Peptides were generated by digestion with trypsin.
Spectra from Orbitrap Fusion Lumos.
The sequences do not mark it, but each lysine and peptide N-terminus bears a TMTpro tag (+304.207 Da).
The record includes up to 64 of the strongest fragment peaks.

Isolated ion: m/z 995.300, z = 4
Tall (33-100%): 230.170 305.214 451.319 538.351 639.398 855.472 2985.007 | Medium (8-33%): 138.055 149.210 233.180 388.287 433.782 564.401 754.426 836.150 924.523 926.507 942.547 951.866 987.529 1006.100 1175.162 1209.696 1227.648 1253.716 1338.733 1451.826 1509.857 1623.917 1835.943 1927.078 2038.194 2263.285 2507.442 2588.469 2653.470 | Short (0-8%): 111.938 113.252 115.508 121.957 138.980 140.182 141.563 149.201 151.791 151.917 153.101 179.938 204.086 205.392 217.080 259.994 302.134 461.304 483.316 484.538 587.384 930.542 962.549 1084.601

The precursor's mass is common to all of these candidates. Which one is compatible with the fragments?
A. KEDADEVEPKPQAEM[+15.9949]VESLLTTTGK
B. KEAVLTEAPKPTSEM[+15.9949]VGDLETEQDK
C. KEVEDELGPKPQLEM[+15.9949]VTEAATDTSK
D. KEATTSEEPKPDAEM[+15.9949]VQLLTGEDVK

C fits best. Matched b and y fragment ions: 3 for A, 2 for B, 12 for C and 2 for D.

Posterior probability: 0.99
Matched peaks: 302.134 is int TEA, 305.214 is whole tag, 433.782 is b2^2, 451.319 is y1, 483.316 is b3^2, 538.351 is y2, 587.384 is int GPK, 639.398 is y3, 754.426 is y4, 855.472 is y5, 926.507 is y6, 1209.696 is b5, 1338.733 is b6, 1451.826 is b7, 2038.194 is b10, 2588.469 is b15-CH4SO